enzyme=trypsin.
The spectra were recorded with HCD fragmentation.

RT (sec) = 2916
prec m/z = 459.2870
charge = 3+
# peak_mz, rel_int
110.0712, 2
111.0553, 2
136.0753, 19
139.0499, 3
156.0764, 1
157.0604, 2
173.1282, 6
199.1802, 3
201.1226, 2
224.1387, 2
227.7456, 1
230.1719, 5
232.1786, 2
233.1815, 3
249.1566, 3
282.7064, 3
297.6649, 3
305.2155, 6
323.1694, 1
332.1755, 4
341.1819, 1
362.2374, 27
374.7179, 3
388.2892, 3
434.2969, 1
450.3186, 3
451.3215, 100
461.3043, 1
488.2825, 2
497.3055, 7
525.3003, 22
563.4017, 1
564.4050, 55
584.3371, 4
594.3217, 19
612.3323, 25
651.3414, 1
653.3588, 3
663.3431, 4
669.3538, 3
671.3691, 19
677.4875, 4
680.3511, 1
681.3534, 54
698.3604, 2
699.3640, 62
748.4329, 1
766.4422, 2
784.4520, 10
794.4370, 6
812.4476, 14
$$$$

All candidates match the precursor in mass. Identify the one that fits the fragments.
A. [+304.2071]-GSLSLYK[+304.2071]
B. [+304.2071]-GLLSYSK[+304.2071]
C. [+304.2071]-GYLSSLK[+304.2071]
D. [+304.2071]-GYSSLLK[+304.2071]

Best fit: D

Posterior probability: 0.99
Peak annotations:
y1: 451.3215
b4: 699.3640
y2: 564.4050
b4-H2O: 681.3534
b1: 362.2374
b3: 612.3323
b2: 525.3003
immonium Y: 136.0753
a4: 671.3691
b3-H2O: 594.3217
b5: 812.4476
a5: 784.4520
a2: 497.3055
b5-H2O: 794.4370
SL-CO internal: 173.1282
cleaved tag: 305.2155
y3: 677.4875
a3: 584.3371
y2^2: 282.7064
SL internal: 201.1226
y1-NH3: 434.2969